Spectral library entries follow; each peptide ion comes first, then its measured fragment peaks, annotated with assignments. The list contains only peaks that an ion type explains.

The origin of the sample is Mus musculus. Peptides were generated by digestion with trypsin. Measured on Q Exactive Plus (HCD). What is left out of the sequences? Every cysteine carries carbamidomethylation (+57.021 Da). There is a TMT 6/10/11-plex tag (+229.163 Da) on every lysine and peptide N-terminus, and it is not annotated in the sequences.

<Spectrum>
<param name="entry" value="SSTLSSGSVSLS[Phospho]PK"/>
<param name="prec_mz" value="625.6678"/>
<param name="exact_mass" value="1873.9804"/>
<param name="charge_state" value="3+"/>
<mz_values>145.06 159.11 173.13 183.11 187.11 201.12 230.17 237.17 271.68 317.20 328.22 371.74 376.28 473.33 505.28 542.35 618.37 622.31 640.33 655.43 687.39 705.40 742.47 774.42 792.43 840.44 849.45 908.49 918.47 936.48 1007.55 1017.53 1035.54 1104.57 1122.58</mz_values>
<intensity_values>0.030 0.031 0.104 0.045 0.071 0.068 0.405 0.119 0.247 0.019 0.122 0.076 0.421 1.000 0.145 0.304 0.282 0.051 0.114 0.194 0.092 0.227 0.278 0.032 0.088 0.039 0.176 0.063 0.305 0.297 0.031 0.056 0.073 0.076 0.057</intensity_values>
<label>"int. SG" "int. SV-CO" "int. LS-CO" "int. LS-H2O" "int. SV" "int. LS" "intact tag" "y2(2+)" "y3-H3PO4(2+)" "b1" "y4-H3PO4(2+)" "y5-H3PO4(2+)" "y1" "y2" "b3" "y3-H3PO4" "b4" "y3-H2O" "y3" "y4-H3PO4" "b5-H2O" "b5" "y5-H3PO4" "b6-H2O" "b6" "y5" "b7" "a8" "b8-H2O" "b8" "a9" "b9-H2O" "b9" "b10-H2O" "b10"</label>
</Spectrum>
Probability: 0.99

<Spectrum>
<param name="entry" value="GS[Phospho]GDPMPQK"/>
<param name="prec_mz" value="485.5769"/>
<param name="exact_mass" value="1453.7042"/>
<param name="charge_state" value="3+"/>
<mz_values>101.07 104.05 230.17 287.19 292.68 301.20 356.21 376.28 413.23 454.19 487.31 504.33 528.26 601.38 625.31 626.24 723.29 756.35 826.33 854.33</mz_values>
<intensity_values>0.057 0.098 0.424 0.042 0.081 0.448 0.059 0.680 0.058 0.042 0.096 0.358 0.288 1.000 0.083 0.906 0.133 0.056 0.052 0.066</intensity_values>
<label>"imm. Q" "imm. M" "intact tag" "b1" "y3-NH3(2+)" "y3(2+)" "b2-H3PO4" "y1" "b3-H3PO4" "b2" "y2-NH3" "y2" "b4-H3PO4" "y3" "b5-H3PO4" "b4" "b5" "b6-H3PO4" "a6" "b6"</label>
</Spectrum>
Probability: 0.99